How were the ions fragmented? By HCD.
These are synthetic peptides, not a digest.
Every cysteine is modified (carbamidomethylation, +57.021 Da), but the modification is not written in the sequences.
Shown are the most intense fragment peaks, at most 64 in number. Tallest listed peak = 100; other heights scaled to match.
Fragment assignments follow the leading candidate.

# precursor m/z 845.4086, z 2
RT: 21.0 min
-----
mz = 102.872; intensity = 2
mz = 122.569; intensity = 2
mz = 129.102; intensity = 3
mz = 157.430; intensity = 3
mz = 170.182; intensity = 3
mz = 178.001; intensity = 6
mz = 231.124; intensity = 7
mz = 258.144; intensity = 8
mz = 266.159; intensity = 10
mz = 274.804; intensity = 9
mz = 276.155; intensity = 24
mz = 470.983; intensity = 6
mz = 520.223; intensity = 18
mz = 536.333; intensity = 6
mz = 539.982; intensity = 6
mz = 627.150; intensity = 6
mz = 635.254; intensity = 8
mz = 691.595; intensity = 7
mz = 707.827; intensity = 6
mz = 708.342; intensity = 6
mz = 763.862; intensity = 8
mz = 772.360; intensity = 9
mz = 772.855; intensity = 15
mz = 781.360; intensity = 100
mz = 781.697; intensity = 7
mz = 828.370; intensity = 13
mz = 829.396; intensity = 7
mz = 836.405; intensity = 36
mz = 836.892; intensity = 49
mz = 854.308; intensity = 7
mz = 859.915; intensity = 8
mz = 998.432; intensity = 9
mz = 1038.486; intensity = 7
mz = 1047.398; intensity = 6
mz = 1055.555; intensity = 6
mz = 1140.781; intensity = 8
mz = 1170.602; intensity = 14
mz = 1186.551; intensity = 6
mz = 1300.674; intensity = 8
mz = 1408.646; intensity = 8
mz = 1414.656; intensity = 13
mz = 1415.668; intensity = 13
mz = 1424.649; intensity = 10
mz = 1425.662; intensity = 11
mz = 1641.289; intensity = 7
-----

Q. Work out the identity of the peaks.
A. 129.102: y1-H2O, 258.144: y2-H2O, 266.159: b2, 276.155: y2, 520.223: y4, 635.254: y5, 707.827: b12(2+), 772.360: b13(2+), 772.855: y13-NH3(2+), 781.360: y13(2+), 836.405: parent-H2O(2+), 836.892: parent-NH3(2+), 998.432: y8, 1055.555: b9, 1170.602: b10, 1414.656: b12, 1415.668: b12 isotope, 1424.649: y12, 1425.662: y12 isotope

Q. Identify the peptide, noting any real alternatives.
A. KHQQGIYSIDEDEK
Estimated confidence: confident

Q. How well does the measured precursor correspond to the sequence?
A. The m/z calculates to 845.4076, so the error is +1.2 ppm.

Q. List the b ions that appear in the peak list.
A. b2, b9, b10, b12 and b13.